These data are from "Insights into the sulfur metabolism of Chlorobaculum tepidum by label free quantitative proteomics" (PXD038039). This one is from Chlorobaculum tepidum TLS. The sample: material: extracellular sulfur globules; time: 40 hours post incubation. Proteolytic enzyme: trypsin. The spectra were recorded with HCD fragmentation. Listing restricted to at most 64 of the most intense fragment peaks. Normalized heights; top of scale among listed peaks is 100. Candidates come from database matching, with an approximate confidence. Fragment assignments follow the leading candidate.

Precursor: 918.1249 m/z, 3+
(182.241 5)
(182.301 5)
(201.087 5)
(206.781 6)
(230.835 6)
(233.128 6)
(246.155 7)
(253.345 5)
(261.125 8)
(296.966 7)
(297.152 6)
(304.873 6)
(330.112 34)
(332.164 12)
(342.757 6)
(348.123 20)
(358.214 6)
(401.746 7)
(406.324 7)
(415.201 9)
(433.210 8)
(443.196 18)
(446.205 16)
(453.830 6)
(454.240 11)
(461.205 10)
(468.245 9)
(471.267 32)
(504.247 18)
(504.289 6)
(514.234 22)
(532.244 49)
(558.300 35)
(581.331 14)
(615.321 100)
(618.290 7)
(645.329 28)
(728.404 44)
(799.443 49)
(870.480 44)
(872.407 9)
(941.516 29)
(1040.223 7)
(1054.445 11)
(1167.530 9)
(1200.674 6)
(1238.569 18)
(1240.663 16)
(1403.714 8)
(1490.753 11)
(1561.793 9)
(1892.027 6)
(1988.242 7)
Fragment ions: y2 at 246.16; y5 at 471.27; y6 at 558.30; y7 at 615.32; y8 at 728.40; y9 at 799.44; y10 at 870.48; y11 at 941.52; y14 at 1240.66; y16 at 1490.75; y17 at 1561.79; b2 at 201.09; b3 at 348.12; b4 at 461.21; b5 at 532.24; b6 at 645.33; y5-NH3 at 454.24; b3-H2O at 330.11; b4-H2O at 443.20; b5-CH4SO at 468.25; b5-H2O at 514.23; b6-CH4SO at 581.33; a4 at 433.21; a5 at 504.25; internal M[Oxidation]L at 261.13; internal AM[Oxidation]L at 332.16; internal PYGQ at 446.21; internal PYGQTA at 618.29
First choice: EAM[Oxidation]LAIPYGQTASYGELAAAIGSPGAAR
Confidence: 99%
Other candidates: none
PTMs: oxidation on M3
Formula: C120H190N32O40S
Monoisotopic mass: 2751.3538 Da
Error: -0.3 ppm
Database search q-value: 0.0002
Source protein: Methylated-DNA--protein-cysteine methyltransferase (ogt, Q8KCW8)
Species: Chlorobaculum tepidum
Measured neutral mass: 2751.353 Da
Order not fixed by the main ion series: E1-A2, P7-T11, S13-Y14, G15-L17, P24-A26, A27-R28